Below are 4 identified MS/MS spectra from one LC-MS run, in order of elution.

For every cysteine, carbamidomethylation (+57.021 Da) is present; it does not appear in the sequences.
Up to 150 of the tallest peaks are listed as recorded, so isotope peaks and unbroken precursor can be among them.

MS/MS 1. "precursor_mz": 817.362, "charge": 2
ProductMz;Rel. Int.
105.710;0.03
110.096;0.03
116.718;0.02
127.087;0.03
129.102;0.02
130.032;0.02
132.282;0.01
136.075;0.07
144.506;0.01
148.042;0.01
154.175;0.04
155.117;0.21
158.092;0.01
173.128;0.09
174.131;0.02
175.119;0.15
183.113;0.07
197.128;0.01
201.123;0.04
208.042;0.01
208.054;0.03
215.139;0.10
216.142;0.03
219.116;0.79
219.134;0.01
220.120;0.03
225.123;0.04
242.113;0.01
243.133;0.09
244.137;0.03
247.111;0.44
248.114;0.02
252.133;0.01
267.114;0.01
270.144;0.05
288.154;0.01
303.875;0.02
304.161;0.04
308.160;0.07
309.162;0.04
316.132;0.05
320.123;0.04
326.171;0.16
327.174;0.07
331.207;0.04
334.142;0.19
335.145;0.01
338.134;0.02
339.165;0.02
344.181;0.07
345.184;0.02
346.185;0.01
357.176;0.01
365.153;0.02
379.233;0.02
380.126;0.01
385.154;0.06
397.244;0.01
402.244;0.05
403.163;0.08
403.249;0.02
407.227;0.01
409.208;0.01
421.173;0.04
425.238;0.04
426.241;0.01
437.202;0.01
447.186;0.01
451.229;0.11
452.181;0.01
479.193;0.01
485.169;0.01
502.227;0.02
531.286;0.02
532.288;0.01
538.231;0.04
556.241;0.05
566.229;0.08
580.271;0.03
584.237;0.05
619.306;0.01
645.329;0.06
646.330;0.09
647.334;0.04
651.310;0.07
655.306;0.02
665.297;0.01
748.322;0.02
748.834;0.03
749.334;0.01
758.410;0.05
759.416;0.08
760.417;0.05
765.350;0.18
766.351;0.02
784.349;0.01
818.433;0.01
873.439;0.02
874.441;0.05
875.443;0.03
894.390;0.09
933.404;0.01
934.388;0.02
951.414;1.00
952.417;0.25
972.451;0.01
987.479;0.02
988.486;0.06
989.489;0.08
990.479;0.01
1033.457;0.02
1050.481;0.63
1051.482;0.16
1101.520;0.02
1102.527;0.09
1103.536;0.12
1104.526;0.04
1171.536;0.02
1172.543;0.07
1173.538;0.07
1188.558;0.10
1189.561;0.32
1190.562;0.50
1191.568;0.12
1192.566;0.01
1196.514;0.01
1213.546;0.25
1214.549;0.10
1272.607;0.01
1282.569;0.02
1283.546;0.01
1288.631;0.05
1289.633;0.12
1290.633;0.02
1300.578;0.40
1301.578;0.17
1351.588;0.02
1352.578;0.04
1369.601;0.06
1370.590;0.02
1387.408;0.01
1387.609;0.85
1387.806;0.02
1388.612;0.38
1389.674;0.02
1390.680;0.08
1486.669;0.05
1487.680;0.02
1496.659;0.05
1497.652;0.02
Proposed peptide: M[Oxidation]VSSYVGENAEFER - near certain
Peak labels:
136.08 → Y immonium
158.09 → y1-NH3
175.12 → y1
183.11 → b2-CH4SO
219.12 → a2
220.12 → a2 M+1
247.11 → b2
248.11 → b2 M+1
270.14 → b3-CH4SO
304.16 → y2
316.13 → b3-H2O
320.12 → internal SSY-H2O
334.14 → b3
335.15 → b3 M+1
338.13 → internal SSY
357.18 → b4-CH4SO
403.16 → b4-H2O
421.17 → b4
437.20 → internal VSSY
451.23 → y3
556.24 → a5
566.23 → b5-H2O
580.27 → y4
584.24 → b5
619.31 → b6-CH4SO
651.31 → y5
665.30 → b6-H2O
748.32 → y6-NH3
765.35 → y6
766.35 → y6 M+1
894.39 → y7
933.40 → y8-H2O
934.39 → y8-NH3
951.41 → y8
952.42 → y8 M+1
1033.46 → y9-NH3
1050.48 → y9
1051.48 → y9 M+1
1196.51 → y10-NH3
1213.55 → y10
1214.55 → y10 M+1
1282.57 → y11-H2O
1283.55 → y11-NH3
1300.58 → y11
1301.58 → y11 M+1
1369.60 → y12-H2O
1387.61 → y12
1388.61 → y12 M+1
1486.67 → y13
1487.68 → y13 M+1
Looks chimeric with: ELTVSNNDINEAGVR [z=2] - b2 243.13, y3 331.21, b3 344.18, y4 402.24, y5 531.29, y6 645.33, y7 758.41, y8 873.44, y9 987.48, y10 1101.52, y11 1188.56

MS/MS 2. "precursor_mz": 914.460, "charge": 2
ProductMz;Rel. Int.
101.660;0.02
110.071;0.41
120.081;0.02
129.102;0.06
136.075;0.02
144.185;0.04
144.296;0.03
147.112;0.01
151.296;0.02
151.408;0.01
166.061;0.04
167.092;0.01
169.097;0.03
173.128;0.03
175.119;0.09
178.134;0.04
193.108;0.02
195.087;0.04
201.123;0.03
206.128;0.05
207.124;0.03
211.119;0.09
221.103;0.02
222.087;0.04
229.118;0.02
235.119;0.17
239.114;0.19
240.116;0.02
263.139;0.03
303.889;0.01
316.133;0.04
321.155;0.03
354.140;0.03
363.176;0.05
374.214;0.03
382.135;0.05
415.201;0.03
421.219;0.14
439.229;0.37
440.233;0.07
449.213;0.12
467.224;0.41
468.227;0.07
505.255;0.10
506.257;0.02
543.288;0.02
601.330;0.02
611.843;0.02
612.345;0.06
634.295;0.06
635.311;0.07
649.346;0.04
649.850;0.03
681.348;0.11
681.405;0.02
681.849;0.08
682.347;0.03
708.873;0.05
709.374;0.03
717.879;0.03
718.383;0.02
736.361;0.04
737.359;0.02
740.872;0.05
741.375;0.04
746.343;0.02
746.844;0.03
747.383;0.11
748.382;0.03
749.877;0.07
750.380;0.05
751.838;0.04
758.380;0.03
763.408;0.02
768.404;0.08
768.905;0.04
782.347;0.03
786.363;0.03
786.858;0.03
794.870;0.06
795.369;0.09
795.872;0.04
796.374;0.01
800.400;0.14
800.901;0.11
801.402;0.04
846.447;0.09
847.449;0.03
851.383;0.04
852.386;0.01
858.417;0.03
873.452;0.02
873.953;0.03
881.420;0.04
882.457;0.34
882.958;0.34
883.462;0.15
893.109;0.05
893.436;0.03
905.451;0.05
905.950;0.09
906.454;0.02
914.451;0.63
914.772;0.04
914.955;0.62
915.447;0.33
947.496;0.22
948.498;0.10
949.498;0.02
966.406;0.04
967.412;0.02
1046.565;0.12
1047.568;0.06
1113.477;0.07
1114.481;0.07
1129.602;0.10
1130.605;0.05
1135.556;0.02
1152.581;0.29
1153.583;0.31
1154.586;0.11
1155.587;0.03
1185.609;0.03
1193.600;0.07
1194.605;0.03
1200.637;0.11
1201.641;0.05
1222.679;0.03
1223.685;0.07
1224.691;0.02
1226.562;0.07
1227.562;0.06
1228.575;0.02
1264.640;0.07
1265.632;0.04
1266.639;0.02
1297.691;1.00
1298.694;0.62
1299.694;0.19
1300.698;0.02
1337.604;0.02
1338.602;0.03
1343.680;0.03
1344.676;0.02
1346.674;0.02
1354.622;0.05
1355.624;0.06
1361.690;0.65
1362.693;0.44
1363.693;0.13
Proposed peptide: LDTHPAM[Oxidation]VTVLEMGAAR - near certain
Peak labels:
110.07 → H immonium
175.12 → y1
201.12 → a2
229.12 → b2
316.13 → internal PAM[Oxidation]
354.14 → internal DTH
374.21 → y4
415.20 → internal PAM[Oxidation]V
439.23 → a4
440.23 → a4 M+1
449.21 → b4-H2O
467.22 → b4
468.23 → b4 M+1
505.26 → y5
506.26 → y5 M+1
634.30 → y6
635.31 → b6
649.35 → y13-CH4SO 2+
649.85 → y13-CH4SO 2+ M+1
681.35 → y13 2+
681.85 → y13 2+ M+1
682.35 → y13 2+ M+2
717.88 → y14-CH4SO 2+
718.38 → y14-CH4SO 2+ M+1
740.87 → y14-H2O 2+
741.38 → y14-H2O 2+ M+1
747.38 → y7
748.38 → y7 M+1
749.88 → y14 2+
750.38 → y14 2+ M+1
768.40 → y15-CH4SO 2+
768.91 → y15-CH4SO 2+ M+1
782.35 → b7
800.40 → y15 2+
800.90 → y15 2+ M+1
801.40 → y15 2+ M+2
846.45 → y8
847.45 → y8 M+1
881.42 → b8
882.46 → precursor-CH4SO 2+
882.96 → precursor-CH4SO 2+ M+1
883.46 → precursor-CH4SO 2+ M+2
905.45 → precursor-H2O 2+
905.95 → precursor-NH3 2+
906.45 → precursor-NH3 2+ M+1
914.45 → precursor 2+
914.96 → precursor 2+ M+1
947.50 → y9
948.50 → y9 M+1
949.50 → y9 M+2
1046.57 → y10
1047.57 → y10 M+1
1129.60 → y11-CH4SO
1130.61 → y11-CH4SO M+1
1193.60 → y11
1194.61 → y11 M+1
1200.64 → y12-CH4SO
1201.64 → y12-CH4SO M+1
1264.64 → y12
1265.63 → y12 M+1
1266.64 → y12 M+2
1297.69 → y13-CH4SO
1298.69 → y13-CH4SO M+1
1299.69 → y13-CH4SO M+2
1300.70 → y13-CH4SO M+3
1343.68 → y13-H2O
1344.68 → y13-H2O M+1
1361.69 → y13
1362.69 → y13 M+1
1363.69 → y13 M+2

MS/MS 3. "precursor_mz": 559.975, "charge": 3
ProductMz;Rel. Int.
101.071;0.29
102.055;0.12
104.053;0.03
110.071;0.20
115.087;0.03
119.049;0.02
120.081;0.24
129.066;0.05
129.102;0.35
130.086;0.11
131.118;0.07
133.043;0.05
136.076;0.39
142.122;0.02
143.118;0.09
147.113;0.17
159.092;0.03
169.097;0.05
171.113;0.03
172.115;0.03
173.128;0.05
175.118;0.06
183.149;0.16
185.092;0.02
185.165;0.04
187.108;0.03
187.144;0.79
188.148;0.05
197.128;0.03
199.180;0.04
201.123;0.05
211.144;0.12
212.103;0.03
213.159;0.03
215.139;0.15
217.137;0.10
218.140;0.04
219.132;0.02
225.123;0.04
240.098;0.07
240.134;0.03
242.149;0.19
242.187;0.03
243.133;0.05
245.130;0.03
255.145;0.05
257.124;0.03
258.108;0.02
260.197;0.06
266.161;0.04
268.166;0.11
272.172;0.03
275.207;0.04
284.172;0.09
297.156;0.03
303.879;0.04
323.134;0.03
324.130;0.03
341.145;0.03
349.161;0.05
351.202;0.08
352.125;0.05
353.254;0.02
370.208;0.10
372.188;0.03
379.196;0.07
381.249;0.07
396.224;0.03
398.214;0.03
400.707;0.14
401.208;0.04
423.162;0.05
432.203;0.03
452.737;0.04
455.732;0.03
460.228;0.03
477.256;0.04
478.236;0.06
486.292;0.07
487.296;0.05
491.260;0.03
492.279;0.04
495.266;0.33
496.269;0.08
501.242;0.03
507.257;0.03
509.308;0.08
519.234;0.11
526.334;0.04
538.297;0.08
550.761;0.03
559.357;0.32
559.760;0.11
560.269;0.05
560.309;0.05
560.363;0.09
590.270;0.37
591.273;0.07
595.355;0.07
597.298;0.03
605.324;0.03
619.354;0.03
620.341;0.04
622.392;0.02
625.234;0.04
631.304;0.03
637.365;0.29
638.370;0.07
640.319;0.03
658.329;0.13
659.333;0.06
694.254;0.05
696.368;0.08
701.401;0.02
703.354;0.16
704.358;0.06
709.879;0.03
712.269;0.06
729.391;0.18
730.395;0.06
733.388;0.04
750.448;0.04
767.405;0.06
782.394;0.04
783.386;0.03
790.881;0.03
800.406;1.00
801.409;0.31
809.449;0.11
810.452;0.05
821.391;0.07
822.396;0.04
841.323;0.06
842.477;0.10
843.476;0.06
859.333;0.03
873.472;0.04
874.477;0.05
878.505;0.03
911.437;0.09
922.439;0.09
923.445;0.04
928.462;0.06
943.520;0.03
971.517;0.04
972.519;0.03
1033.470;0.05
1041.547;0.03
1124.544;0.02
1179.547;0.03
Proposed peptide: LQQPAVLQPLASCPR - near certain
Peak labels:
101.07 → Q immonium
133.04 → C(cam) immonium
175.12 → y1
225.12 → b2-NH3
242.15 → b2
255.15 → y2-NH3
268.17 → internal PAV
272.17 → y2
297.16 → internal QPA
370.21 → b3
381.25 → internal PAVL
396.22 → internal QPAV
400.71 → y7 2+
401.21 → y7 2+ M+1
432.20 → y3
455.73 → y8-H2O 2+
509.31 → internal PAVLQ
519.23 → y4
538.30 → b5
590.27 → y5
591.27 → y5 M+1
619.35 → b6-H2O
620.34 → b6-NH3
637.37 → b6
638.37 → b6 M+1
703.35 → y6
704.36 → y6 M+1
709.88 → y13-H2O 2+
750.45 → b7
782.39 → y7-H2O
783.39 → y7-NH3
800.41 → y7
801.41 → y7 M+1
878.51 → b8
911.44 → y8-NH3
928.46 → y8
1041.55 → y9

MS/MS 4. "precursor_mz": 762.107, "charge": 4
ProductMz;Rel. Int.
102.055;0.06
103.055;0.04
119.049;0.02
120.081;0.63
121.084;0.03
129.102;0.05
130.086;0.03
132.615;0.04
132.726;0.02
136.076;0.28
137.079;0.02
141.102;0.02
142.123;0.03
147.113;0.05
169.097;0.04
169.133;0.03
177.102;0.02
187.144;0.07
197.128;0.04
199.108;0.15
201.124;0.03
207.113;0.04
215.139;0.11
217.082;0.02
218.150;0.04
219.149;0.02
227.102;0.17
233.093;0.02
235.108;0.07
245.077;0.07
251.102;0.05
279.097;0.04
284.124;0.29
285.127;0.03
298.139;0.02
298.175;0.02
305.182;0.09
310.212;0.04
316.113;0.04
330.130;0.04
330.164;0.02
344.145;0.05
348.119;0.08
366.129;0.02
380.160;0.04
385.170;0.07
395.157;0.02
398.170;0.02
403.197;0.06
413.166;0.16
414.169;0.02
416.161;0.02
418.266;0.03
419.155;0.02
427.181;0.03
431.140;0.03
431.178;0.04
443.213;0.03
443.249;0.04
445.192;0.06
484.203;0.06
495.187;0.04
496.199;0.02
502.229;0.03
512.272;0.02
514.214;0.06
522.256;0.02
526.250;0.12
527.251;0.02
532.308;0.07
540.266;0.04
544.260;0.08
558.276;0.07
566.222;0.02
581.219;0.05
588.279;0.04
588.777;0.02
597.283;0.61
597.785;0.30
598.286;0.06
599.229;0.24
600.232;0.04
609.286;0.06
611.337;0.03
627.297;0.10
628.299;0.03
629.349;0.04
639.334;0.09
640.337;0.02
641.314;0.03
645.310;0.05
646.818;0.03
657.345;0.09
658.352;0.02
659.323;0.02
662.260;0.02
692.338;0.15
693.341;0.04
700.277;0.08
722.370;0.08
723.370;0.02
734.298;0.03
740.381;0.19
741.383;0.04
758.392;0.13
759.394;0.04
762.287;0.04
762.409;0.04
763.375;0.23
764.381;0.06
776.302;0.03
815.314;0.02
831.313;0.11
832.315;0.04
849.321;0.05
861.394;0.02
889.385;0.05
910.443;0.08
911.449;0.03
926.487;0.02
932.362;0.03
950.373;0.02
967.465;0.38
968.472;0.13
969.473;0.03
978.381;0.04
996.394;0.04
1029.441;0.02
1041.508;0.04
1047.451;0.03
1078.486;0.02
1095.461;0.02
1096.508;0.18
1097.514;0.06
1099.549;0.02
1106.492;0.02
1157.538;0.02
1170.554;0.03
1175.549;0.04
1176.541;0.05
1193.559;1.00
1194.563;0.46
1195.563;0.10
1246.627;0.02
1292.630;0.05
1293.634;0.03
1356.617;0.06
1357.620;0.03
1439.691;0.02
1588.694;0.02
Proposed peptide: LTIDDVTPADEADYSFVPEGFACNLSAK - near certain
Peak labels:
102.06 → E immonium
120.08 → F immonium
121.08 → F immonium M+1
129.10 → y1-H2O
130.09 → y1-NH3
136.08 → Y immonium
137.08 → Y immonium M+1
141.10 → internal PA-CO
147.11 → y1
169.10 → internal PA
187.14 → a2
197.13 → b2-H2O
199.11 → internal TP
201.12 → y2-NH3
207.11 → internal SF-CO
215.14 → b2
217.08 → internal DE-CO
218.15 → y2
227.10 → internal PE
233.09 → internal YS-H2O
235.11 → internal SF
245.08 → internal DE
251.10 → internal YS
279.10 → internal DY
284.12 → internal PAD
285.13 → internal PAD M+1
298.18 → internal VTP
305.18 → y3
310.21 → b3-H2O
316.11 → internal ADE
330.13 → internal DDV
330.16 → internal TID
344.15 → internal IDD
348.12 → internal DYS-H2O
366.13 → internal DYS
380.16 → internal YSF-H2O
385.17 → internal TPAD
398.17 → internal YSF
413.17 → internal PADE
414.17 → internal PADE M+1
418.27 → y4
431.14 → internal DEAD
431.18 → internal DDVT
443.21 → internal IDDV
443.25 → b4
445.19 → internal TIDD
484.20 → internal PADEA
502.23 → internal PEGFA
532.31 → y5
540.27 → b5-H2O
558.28 → b5
588.28 → y11-H2O 2+
588.78 → y11-H2O 2+ M+1
597.28 → y11 2+
597.79 → y11 2+ M+1
598.29 → y11 2+ M+2
599.23 → internal PADEAD
600.23 → internal PADEAD M+1
629.35 → a6
639.33 → b6-H2O
640.34 → b6-H2O M+1
646.82 → y12 2+
657.35 → b6
658.35 → b6 M+1
662.26 → internal PEGFAC
692.34 → y6
693.34 → y6 M+1
740.38 → b7-H2O
741.38 → b7-H2O M+1
758.39 → b7
759.39 → b7 M+1
910.44 → y8
911.45 → y8 M+1
926.49 → b9
967.47 → y9
968.47 → y9 M+1
969.47 → y9 M+2
1041.51 → b10
1096.51 → y10
1097.51 → y10 M+1
1170.55 → b11
1175.55 → y11-H2O
1176.54 → y11-NH3
1193.56 → y11
1194.56 → y11 M+1
1195.56 → y11 M+2
1292.63 → y12
1293.63 → y12 M+1
1356.62 → b13
1357.62 → b13 M+1
1439.69 → y13
1588.69 → b15-H2O

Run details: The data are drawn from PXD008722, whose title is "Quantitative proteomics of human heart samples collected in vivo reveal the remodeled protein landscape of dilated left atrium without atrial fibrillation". Source organism: Homo sapiens. Peptides were produced with trypsin as the protease. The mass spectrometer used was Q Exactive, with HCD as the fragmentation method.